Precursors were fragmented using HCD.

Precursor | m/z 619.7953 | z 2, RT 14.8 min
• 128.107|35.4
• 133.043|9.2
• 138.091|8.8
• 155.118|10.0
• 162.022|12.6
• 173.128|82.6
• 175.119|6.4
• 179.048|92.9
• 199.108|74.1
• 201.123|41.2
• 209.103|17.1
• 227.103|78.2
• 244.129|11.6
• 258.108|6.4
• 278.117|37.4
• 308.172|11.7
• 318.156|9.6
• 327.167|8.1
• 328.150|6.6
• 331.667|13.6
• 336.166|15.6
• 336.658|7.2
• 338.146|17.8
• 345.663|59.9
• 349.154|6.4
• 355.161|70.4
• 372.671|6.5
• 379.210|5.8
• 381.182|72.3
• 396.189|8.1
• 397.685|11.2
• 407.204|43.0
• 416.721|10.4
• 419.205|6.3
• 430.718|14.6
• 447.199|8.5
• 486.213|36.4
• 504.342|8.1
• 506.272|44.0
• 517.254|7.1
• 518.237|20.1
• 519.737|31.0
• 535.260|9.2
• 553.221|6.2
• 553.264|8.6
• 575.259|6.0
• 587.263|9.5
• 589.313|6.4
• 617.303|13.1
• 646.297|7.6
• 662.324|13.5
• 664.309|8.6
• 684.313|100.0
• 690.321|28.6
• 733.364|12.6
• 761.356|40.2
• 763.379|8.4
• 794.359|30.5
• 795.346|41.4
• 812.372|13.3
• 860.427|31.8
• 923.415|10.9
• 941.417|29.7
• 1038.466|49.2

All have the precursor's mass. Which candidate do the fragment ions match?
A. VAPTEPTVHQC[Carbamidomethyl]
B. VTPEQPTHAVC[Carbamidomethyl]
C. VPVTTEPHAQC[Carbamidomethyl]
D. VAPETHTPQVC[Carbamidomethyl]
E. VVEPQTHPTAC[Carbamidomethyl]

Answer: B, VTPEQPTHAVC[Carbamidomethyl]. Matched ions (b and y): 2 for A, 11 for B, 1 for C, 4 for D and 1 for E.

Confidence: near certain, 99%
Fragment ions: y1 = 179.05; y2 = 278.12; y3 = 349.15; y4 = 486.21; y5 = 587.26; y6 = 684.31; y7 = 812.37; y8 = 941.42; y9 = 1038.47; y9 2+ = 519.74; b2 = 201.12; y7-H2O = 794.36; y7-NH3 = 795.35; y7-H2O 2+ = 397.69; a2 = 173.13; internal HAV = 308.17; internal PTH-H2O = 318.16; internal QPT = 327.17; internal TPE = 328.15; internal PTH = 336.17; internal PEQ = 355.16; internal PTHA = 407.20; internal PTHAV = 506.27; internal PEQPT = 553.26; internal PEQPTH = 690.32; immonium C(cam) = 133.04